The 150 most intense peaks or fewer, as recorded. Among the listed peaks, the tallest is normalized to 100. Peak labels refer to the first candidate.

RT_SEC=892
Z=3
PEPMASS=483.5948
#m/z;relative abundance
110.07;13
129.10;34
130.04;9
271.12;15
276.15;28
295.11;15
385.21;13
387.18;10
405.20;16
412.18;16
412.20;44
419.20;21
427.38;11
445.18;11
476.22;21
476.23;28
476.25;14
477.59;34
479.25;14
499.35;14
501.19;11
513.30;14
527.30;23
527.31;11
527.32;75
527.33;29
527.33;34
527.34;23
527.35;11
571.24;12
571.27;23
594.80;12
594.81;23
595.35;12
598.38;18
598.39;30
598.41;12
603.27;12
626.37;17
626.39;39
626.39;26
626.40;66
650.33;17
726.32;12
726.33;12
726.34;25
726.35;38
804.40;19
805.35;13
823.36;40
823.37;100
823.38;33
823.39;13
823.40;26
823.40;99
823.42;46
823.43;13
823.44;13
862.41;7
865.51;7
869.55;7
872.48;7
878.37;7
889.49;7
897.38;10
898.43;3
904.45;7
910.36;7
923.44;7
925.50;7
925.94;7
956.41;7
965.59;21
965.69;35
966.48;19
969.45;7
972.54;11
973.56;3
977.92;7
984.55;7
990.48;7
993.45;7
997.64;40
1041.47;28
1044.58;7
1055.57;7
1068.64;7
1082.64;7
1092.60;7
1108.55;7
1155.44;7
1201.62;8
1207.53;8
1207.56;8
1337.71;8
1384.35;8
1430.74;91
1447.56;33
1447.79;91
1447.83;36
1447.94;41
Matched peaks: {"276.15": "y2 +KE", "405.20": "y3 +E", "476.23": "y4 +A", "726.33": "y6 +SY", "823.39": "y7 +P", "412.20": "y7²⁺", "1207.56": "y11", "527.32": "b5", "626.39": "b6 +V", "1044.58": "b10", "387.18": "y3-H2O", "805.35": "y7-H2O", "904.45": "y8-H2O", "598.39": "a6", "477.59": "parent-H2O³⁺"}
Hits: {"KLDGLVPSYAEKE": "very strong"}
Precursor error: +4.6 ppm; Share of listed intensity explained: 17%; Cleavages seen: 7 of 12; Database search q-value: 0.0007; Protein match: Anthrax toxin receptor 2 (ANTXR2, P58335); Location: 150-162; Taxon: Homo sapiens

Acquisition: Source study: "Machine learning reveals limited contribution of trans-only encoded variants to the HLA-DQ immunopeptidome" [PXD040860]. Taxonomy: Homo sapiens. Experimental condition: run type: fraction series; strain: IHW09031; material: HLA-homozygous B lymphoblastoid cells; medium: RPMI with 15% fetal bovine serum and sodium pyruvate; extract: HLA-DQ-bound peptides (SPVL3 antibody affinity eluate); fraction: RP-HPLC fraction 20. Note that the peptides were measured with no protease digestion. The spectra were recorded on TripleTOF 5600.